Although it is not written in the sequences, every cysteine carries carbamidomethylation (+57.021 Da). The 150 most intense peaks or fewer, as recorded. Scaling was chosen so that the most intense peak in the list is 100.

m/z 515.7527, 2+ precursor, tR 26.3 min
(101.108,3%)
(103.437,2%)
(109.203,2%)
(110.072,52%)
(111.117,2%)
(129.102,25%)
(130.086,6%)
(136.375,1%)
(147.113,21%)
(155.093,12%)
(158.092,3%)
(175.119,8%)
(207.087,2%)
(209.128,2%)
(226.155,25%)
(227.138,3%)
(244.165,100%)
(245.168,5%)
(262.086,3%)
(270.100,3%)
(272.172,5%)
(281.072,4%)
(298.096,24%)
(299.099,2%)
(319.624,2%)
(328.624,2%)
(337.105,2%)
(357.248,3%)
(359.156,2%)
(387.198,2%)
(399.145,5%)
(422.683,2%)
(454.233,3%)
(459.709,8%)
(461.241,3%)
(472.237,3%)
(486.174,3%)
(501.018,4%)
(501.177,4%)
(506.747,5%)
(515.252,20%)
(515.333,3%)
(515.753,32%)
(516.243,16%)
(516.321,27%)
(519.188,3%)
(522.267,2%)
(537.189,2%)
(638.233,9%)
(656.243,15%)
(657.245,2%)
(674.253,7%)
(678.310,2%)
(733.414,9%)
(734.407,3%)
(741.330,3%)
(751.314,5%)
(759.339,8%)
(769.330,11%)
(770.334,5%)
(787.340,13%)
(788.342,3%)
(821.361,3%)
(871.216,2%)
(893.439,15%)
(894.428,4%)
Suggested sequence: HCTSSTLPK 0.99
Modifications: only the fixed ones | Calculated monoisotopic mass: 1029.4913 Da | Mass error: -0.5 ppm | Observed mass: 1029.491 Da | Residues whose order the peaks leave open: S5-T6
Annotated peaks: 147.113 y1; 244.165 y2; 357.248 y3; 733.414 y7; 893.439 y8; 298.096 b2; 399.145 b3; 486.174 b4; 674.253 b6; 787.340 b7; 129.102 y1-H2O; 130.086 y1-NH3; 226.155 y2-H2O; 227.138 y2-NH3; 656.243 b6-H2O; 328.624 b6-H2O++; 769.330 b7-H2O; 270.100 a2; 506.747 p-H2O++; 515.753 p++; 262.086 int(CT); 101.108 K immonium; 110.072 H immonium; 245.168 y2 iso1; 299.099 b2 iso1; 657.245 b6-H2O iso1; 770.334 b7-H2O iso1; 788.342 b7 iso1

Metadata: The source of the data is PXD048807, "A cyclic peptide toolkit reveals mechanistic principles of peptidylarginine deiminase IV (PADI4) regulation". In terms of species, the sample is from Mus musculus. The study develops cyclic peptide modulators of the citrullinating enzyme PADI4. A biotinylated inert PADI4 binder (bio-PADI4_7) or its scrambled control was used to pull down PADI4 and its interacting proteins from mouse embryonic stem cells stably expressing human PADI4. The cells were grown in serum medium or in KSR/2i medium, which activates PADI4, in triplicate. The sample: strain: E14 mouse embryonic stem cells; material: cell lysate; genotype: stable expression of human PADI4; extract: cyclic peptide pull-down. The proteins underwent trypsin digestion. The instrument was Q Exactive, and the fragmentation method was HCD.